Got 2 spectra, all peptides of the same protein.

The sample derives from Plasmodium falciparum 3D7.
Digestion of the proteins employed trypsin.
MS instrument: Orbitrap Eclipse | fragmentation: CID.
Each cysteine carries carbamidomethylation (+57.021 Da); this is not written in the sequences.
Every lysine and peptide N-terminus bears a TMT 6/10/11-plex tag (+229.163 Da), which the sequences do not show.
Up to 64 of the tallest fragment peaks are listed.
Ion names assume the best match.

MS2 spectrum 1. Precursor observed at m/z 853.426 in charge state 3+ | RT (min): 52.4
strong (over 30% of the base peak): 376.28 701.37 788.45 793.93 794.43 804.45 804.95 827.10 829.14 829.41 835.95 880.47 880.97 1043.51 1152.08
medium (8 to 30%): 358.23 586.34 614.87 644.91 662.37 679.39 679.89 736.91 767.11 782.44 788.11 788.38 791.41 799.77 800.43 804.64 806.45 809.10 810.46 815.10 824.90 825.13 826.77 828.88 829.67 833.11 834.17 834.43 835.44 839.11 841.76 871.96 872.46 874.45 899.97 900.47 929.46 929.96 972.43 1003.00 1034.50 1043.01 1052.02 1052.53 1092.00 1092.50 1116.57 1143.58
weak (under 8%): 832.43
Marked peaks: 376.28 = y1 | 662.37 = y4 | 791.41 = y5 | 972.43 = y6 | 929.46 = y12++ | 358.23 = b1 | 586.34 = b3 | 701.37 = b4 | 614.87 = b7++ | 679.39 = b8++ | 793.93 = b10++ | 1092.00 = b15++ | 874.45 = y6-H3PO4 | 880.47 = y12-H3PO4++ | 1092.50 = y15-NH3++ | 835.44 = b11-H3PO4++ | 899.97 = b12-H3PO4++ | 1043.01 = b15-H3PO4++ | 679.89 = b8++ iso1 | 794.43 = b10++ iso1 | 835.95 = b11-H3PO4++ iso1 | 880.97 = y12-H3PO4++ iso1 | 900.47 = b12-H3PO4++ iso1 | 929.96 = y12++ iso1
Call: QVEDGIKENDT[Phospho]EGNDK (confidence 99%)

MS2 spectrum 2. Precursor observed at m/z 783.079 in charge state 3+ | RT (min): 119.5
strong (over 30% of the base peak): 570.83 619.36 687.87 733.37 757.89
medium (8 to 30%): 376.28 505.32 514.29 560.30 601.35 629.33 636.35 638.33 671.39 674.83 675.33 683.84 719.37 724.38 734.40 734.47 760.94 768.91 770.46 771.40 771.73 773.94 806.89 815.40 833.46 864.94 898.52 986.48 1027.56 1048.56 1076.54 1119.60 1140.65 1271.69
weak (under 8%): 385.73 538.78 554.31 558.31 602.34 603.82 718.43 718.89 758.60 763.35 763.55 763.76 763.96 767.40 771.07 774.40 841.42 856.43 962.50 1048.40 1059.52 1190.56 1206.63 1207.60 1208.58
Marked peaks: 376.28 = y1 | 505.32 = y2 | 619.36 = y3 | 718.43 = y4 | 833.46 = y5 | 962.50 = y6 | 1076.54 = y7 | 538.78 = y7++ | 558.31 = b3 | 671.39 = b4 | 770.46 = b5 | 898.52 = b6 | 1027.56 = b7 | 1140.65 = b8 | 1271.69 = b9 | 601.35 = y3-H2O | 602.34 = y3-NH3 | 1059.52 = y7-NH3 | 1190.56 = y8-NH3
Call: DNVIVQEIMNEDVNEK (confidence 99%)

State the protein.
Mature parasite-infected erythrocyte surface antigen (PF3D7_0500800, Q8I492).

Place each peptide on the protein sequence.
QVEDGIKENDTEGNDK (602-617), DNVIVQEIMNEDVNEK (1025-1040).

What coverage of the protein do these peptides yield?
They cover 2% of the protein, 32 of its 1434 residues.